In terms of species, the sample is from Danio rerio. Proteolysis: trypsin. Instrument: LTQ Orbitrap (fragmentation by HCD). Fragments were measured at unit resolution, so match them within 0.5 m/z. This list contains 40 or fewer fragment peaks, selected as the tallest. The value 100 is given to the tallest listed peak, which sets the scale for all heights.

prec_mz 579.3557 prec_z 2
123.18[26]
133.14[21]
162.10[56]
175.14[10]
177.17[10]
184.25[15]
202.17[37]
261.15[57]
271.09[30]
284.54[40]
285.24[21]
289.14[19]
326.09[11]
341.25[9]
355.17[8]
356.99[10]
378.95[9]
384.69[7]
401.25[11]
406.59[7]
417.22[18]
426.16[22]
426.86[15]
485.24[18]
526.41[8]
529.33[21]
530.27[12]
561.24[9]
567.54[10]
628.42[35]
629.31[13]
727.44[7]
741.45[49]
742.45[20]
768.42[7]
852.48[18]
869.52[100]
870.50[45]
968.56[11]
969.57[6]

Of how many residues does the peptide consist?
It contains 9 residues.

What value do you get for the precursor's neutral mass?
A neutral mass of 1156.697 Da follows from (m/z − 1.00728) × 2.

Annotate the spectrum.
175.14 -> y1; 401.25 -> y3; 529.33 -> y4; 628.42 -> y5; 741.45 -> y6; 869.52 -> y7; 968.56 -> y8; 289.14 -> b2; 417.22 -> b3; 271.09 -> b2-H2O; 162.10 -> a1; 261.15 -> a2; 852.48 -> b7-H2O or y7-NH3; 742.45 -> y6 13C; 969.57 -> y8 13C

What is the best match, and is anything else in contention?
{"(ac)-FVQLVQLLR": "85%"}

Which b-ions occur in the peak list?
b2 and b3.